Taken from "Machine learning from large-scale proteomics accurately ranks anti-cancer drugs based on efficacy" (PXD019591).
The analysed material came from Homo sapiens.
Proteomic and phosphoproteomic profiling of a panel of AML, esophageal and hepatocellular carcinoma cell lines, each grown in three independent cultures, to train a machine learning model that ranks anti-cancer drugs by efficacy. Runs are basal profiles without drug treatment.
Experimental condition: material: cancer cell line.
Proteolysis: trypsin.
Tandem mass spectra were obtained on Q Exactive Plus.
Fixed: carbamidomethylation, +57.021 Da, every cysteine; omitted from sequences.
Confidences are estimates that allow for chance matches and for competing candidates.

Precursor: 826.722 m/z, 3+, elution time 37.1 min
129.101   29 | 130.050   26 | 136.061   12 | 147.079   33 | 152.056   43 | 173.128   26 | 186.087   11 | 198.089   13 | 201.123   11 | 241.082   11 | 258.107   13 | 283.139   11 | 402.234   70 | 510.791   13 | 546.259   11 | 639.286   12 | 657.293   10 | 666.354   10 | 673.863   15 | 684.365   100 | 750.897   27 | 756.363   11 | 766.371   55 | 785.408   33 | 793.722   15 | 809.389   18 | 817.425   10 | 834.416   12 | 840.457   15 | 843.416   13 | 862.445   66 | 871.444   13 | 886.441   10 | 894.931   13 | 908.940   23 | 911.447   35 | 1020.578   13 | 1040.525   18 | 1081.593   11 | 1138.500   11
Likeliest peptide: GSAGQAGQPGS[+79.9663]PGHQGLAGVPGQPGTK (0.90)
PTMs: phosphorylation on S11 | Chemical formula: C100H161N34O38P | Monoisotopic mass: 2477.1449 Da | Bond coverage: 7 of 26 | Protein match: Collagen alpha-2(IX) chain (COL9A2, Q14055) | Protein positions: 319-345 | Species: Homo sapiens | Precursor neutral mass: 2477.144 Da
Peak assignments: y4 at 402.234; y7 at 684.365; y9 at 840.457; y12 at 1081.593; y14++ at 673.863; y16++ at 750.897; b8 at 657.293; y1-H2O at 129.101; y7-H2O at 666.354; y17-H3PO4++ at 785.408; y19-H3PO4++ at 862.445; b3-H2O at 198.089; b8-H2O at 639.286; int(GQ) at 186.087; int(GQP) at 283.139